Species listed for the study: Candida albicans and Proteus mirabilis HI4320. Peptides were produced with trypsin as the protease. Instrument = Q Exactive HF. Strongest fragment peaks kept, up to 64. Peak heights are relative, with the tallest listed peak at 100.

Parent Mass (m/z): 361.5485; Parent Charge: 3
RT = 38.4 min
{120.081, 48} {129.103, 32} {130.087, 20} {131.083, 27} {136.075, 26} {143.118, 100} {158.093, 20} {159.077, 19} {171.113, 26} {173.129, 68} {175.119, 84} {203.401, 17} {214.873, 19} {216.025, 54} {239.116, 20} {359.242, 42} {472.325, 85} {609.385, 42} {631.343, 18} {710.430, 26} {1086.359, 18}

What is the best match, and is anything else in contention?
TGLTTHLLAR
P(correct): 99%

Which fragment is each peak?
y(1) 175.119, y(3) 359.242, y(4) 472.325, y(5) 609.385, y(6) 710.430, b(2) 159.077, y(1)-NH3 158.093, a(2) 131.083, internal GL-CO 143.118, internal GL 171.113, internal TH 239.116

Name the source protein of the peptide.
Cytosine permease (codB, B4EX93, Proteus mirabilis), residues 77 to 86.

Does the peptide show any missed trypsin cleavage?
None.

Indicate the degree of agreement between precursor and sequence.
That is an error of -0.7 ppm, since the calculated m/z is 361.5487.